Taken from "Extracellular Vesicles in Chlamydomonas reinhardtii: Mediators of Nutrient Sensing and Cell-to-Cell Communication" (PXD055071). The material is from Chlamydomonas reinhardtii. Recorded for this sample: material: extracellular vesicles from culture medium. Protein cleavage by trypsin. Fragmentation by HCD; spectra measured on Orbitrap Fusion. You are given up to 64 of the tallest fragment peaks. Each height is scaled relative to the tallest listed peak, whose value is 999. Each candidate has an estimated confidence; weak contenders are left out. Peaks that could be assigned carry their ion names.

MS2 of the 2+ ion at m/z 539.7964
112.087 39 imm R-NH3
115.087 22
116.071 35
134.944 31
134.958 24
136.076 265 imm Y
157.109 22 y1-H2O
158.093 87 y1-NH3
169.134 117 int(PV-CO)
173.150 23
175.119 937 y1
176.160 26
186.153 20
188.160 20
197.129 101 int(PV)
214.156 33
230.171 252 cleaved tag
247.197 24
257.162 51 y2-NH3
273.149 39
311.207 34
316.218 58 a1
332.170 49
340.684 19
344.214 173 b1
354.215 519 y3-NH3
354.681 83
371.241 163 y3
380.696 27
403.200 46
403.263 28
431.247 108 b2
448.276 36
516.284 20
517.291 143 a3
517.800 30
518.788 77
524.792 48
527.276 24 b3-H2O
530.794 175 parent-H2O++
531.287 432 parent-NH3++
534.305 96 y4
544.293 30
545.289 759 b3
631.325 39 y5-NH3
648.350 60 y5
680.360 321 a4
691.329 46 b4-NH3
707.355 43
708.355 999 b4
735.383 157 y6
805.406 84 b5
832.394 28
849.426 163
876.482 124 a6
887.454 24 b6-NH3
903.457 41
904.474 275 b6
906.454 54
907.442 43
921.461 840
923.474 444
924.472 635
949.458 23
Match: [+229.1629]-NSNYPVR
Est. probability: 99%
Mods: a TMT 6/10/11-plex tag on the N-terminus; Chemical formula: C44[13C]4H76N13[15N]O14; Calculated mass: 1077.5770 Da; Mass error: +1.2 ppm; Bond coverage: 6 of 6; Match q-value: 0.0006; Protein match: Pherophorin domain-containing protein (CHLRE_02g095150v5, A0A2K3E1Y4); Species: Chlamydomonas reinhardtii; Order not shown by the fragments: none